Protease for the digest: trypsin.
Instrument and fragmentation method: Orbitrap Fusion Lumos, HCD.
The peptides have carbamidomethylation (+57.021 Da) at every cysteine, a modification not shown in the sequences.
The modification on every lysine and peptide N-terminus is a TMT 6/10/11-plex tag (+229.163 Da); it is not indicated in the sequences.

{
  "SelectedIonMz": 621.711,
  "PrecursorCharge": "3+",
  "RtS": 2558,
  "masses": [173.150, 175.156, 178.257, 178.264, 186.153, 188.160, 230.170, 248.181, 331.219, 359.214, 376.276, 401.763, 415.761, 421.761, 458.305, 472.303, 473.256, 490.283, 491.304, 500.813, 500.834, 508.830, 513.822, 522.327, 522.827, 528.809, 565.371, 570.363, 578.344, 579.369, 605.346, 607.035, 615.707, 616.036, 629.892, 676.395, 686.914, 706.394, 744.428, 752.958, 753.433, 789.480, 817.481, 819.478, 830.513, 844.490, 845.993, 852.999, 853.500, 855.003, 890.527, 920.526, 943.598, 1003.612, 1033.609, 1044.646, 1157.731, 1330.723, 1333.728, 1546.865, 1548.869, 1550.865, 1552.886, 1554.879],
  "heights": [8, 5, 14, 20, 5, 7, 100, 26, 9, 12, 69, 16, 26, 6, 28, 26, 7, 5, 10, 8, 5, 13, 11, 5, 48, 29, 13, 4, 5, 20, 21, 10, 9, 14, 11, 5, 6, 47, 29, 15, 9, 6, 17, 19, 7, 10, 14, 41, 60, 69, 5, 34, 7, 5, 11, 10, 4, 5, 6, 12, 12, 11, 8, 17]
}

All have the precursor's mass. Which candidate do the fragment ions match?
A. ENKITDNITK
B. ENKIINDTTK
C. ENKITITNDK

The peptide is ENKITITNDK (C). Matches (b and y ions) = 14 for A, 11 for B and 21 for C.

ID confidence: near certain
Assigned peaks: y1 at 376.276, y2 at 491.304, y3 at 605.346, y4 at 706.394, y5 at 819.478, y6 at 920.526, y7 at 1033.609, y9^2 at 752.958, b1 at 359.214, b2 at 473.256, b3 at 830.513, b3^2 at 415.761, b4 at 943.598, b4^2 at 472.303, b5 at 1044.646, b5^2 at 522.827, b6 at 1157.731, b6^2 at 579.369, b7^2 at 629.892, b8^2 at 686.914, b9^2 at 744.428, b5-18^2 at 513.822, b6-18^2 at 570.363, a1 at 331.219, prec-18^3 at 615.707, prec-17^3 at 616.036, tag ion at 230.170